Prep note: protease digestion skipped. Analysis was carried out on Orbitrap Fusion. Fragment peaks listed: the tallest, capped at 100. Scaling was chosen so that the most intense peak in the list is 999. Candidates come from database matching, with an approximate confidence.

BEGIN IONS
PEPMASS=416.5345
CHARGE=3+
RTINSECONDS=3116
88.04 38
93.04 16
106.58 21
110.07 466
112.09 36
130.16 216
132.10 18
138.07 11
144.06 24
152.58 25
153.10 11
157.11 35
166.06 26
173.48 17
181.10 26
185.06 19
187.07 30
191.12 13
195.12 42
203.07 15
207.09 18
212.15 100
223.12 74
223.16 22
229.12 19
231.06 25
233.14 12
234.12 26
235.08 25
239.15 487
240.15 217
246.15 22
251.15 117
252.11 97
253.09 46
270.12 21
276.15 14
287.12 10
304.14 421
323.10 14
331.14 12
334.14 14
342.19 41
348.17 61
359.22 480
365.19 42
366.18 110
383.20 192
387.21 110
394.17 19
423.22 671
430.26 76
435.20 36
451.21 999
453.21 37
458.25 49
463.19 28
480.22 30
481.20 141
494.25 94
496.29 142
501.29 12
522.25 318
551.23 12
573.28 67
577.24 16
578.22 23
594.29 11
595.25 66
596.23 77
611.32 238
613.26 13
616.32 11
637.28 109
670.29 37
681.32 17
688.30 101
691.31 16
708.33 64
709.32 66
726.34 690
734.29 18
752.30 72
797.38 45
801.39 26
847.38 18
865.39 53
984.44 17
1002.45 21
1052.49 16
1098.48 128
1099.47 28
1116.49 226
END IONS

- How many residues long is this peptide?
  Residues: 10.

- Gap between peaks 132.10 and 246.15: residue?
  The observed gap, 114.05, agrees with the residue mass of asparagine (N), 114.04.

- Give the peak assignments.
  132.10: y1+
246.15: y2+
383.20: y3+
496.29: y4+
611.32: y5+
726.34: y6+
797.38: y7+
304.14: b2+
152.58: b2++
451.21: b3+
522.25: b4+
637.28: b5+
752.30: b6+
865.39: b7+
1002.45: b8+
1116.49: b9+
229.12: y2-NH3+
365.19: y3-H2O+
366.18: y3-NH3+
594.29: y5-NH3+
708.33: y6-H2O+
709.32: y6-NH3+
240.15: b2-CH4SO+
287.12: b2-NH3+
144.06: b2-NH3++
387.21: b3-CH4SO+
458.25: b4-CH4SO+
573.28: b5-CH4SO+
688.30: b6-CH4SO+
734.29: b6-H2O+
801.39: b7-CH4SO+
847.38: b7-H2O+
984.44: b8-H2O+
1052.49: b9-CH4SO+
1098.48: b9-H2O+
1099.47: b9-NH3+
276.15: a2+
423.22: a3+
494.25: a4+
187.07: internal-AD
203.07: internal-DD-CO
223.16: internal-LH-CO
231.06: internal-DD
251.15: internal-LH
252.11: internal-HN
334.14: internal-FAD
480.22: internal-DLHN
481.20: internal-DDLH
88.04: imm. D
110.07: imm. H
112.09: imm. R-NH3

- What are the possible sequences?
  1) RM[+15.9949]FADDLHNL (99%)

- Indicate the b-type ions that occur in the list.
  b2, b3, b4, b5, b6, b7, b8 and b9.

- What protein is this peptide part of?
  Large ribosomal subunit protein mL51 (MRPL51, Q4U2R6), residues 101 to 110.